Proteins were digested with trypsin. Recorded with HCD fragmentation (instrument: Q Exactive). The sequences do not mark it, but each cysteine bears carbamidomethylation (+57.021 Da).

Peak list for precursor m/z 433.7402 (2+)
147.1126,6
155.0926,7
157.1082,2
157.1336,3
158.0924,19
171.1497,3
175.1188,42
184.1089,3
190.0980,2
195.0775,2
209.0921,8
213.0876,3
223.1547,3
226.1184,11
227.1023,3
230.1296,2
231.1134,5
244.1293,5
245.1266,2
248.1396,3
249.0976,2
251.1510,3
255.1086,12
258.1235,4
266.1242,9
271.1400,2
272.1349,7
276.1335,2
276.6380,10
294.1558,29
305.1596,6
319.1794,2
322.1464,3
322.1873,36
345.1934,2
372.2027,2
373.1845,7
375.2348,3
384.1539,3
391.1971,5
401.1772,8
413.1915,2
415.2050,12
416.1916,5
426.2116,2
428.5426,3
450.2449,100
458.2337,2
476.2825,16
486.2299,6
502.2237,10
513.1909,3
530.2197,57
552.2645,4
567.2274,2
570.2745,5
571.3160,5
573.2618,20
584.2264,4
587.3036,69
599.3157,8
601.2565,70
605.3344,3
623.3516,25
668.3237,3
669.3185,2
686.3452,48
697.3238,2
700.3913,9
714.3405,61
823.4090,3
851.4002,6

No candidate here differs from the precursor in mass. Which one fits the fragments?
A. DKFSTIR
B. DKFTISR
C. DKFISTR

Best fit: B

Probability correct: 98%
What each peak is: y1 = 175.1188; y3 = 375.2348; y4 = 476.2825; y5 = 623.3516; b2 = 244.1293; b3 = 391.1971; b5 = 605.3344; y1-18 = 157.1082; y1-17 = 158.0924; y2-17 = 245.1266; y4-17^2 = 230.1296; b2-18 = 226.1184; b2-17 = 227.1023; b3-18 = 373.1845